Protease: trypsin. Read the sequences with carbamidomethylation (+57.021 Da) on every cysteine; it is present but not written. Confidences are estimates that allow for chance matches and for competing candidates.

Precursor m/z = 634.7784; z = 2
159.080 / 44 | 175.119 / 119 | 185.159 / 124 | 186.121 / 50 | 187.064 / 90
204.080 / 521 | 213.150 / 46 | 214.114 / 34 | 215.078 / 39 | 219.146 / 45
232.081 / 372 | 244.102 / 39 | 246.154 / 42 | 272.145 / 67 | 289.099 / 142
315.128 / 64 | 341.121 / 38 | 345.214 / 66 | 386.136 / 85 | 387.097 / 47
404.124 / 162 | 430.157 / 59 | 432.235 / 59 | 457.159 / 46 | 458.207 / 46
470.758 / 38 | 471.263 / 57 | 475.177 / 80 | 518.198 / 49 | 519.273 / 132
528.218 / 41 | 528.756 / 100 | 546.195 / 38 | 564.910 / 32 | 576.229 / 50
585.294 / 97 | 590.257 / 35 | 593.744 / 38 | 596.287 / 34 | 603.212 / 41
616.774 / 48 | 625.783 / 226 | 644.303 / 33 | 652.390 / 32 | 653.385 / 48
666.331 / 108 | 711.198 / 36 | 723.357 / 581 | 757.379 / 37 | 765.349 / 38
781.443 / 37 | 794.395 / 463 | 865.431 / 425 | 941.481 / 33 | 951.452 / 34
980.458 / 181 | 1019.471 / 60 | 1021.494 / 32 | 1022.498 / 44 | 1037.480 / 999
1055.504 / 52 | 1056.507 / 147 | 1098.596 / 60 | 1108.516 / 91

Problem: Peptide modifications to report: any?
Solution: No.

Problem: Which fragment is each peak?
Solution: 175.12 (y1) | 246.15 (y2) | 432.24 (y3) | 519.27 (y4) | 666.33 (y5) | 723.36 (y6) | 794.40 (y7) | 865.43 (y8) | 980.46 (y9) | 1037.48 (y10) | 1108.52 (y11) | 289.10 (b3) | 404.12 (b4) | 546.20 (b6) | 1019.47 (y10-H2O) | 204.08 (a2) | 315.13 (int AGDA)

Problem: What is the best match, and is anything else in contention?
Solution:
  CAGDAAGFSWAR	99%

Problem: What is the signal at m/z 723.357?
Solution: The m/z 723.357 peak is y6, meaning the last 6 residues (GFSWAR), charge 1+.

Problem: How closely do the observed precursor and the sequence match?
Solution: Expected m/z 634.7775; deviation +1.5 ppm.

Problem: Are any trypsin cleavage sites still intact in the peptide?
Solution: None.

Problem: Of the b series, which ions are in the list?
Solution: b3, b4 and b6.